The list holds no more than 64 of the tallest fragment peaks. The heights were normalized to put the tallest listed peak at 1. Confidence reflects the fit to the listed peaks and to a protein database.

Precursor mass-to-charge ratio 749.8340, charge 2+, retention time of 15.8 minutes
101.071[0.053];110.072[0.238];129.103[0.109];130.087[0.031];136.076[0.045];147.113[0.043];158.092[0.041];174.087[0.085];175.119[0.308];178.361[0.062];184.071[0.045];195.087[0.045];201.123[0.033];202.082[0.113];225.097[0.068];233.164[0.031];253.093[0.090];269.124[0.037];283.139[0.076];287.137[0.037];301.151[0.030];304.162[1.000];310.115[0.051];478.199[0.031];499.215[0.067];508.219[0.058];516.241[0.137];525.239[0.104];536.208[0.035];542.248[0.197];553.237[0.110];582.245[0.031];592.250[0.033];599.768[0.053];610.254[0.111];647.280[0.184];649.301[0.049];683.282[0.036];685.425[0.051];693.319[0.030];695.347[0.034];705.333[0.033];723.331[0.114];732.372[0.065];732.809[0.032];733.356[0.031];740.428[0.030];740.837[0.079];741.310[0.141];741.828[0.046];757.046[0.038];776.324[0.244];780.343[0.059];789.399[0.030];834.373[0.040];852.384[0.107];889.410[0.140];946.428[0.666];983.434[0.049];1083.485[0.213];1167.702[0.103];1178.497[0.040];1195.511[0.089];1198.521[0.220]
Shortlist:
#1 NSVDHGIEMPDER (prob. 99%)
Mods: none
Precursor error: +1.1 ppm
Share of listed intensity explained: 77%
Backbone bonds with an ion: 10 of 12
Source protein: Chemotaxis protein CheA (VC_2063, Q9KQD7)
Taxon: Vibrio cholerae
Neutral mass: 1497.653 Da
Residues the ladder does not order: N1-S2, P10-D11
Fragment ions:
| m/z | ion |
|---|---|
| 175.119 | y1 |
| 304.162 | y2 |
| 516.241 | y4 |
| 647.280 | y5 |
| 776.324 | y6 |
| 889.410 | y7 |
| 946.428 | y8 |
| 1083.485 | y9 |
| 542.248 | y9²⁺ |
| 1198.521 | y10 |
| 599.768 | y10²⁺ |
| 649.301 | y11²⁺ |
| 202.082 | b2 |
| 301.151 | b3 |
| 553.237 | b5 |
| 610.254 | b6 |
| 852.384 | b8 |
| 983.434 | b9 |
| 1195.511 | b11 |
| 158.092 | y1-NH3 |
| 287.137 | y2-NH3 |
| 499.215 | y4-NH3 |
| 184.071 | b2-H2O |
| 283.139 | b3-H2O |
| 536.208 | b5-NH3 |
| 592.250 | b6-H2O |
| 705.333 | b7-H2O |
| 834.373 | b8-H2O |
| 174.087 | a2 |
| 525.239 | a5 |
| 195.087 | HG internal |
| 225.097 | DH-CO internal |
| 253.093 | DH internal |
| 310.115 | DHG internal |
| 110.072 | immonium H |

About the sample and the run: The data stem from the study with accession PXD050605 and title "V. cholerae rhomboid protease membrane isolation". Sample species: Vibrio cholerae O1 biovar El Tor str. N16961. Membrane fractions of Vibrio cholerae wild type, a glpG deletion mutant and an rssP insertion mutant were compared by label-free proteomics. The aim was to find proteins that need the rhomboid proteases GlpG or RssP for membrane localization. Sample conditions: strain: N16961; material: membrane fraction; fraction: gel band 10. The sample was digested using trypsin. The spectra were recorded on Orbitrap Fusion Lumos.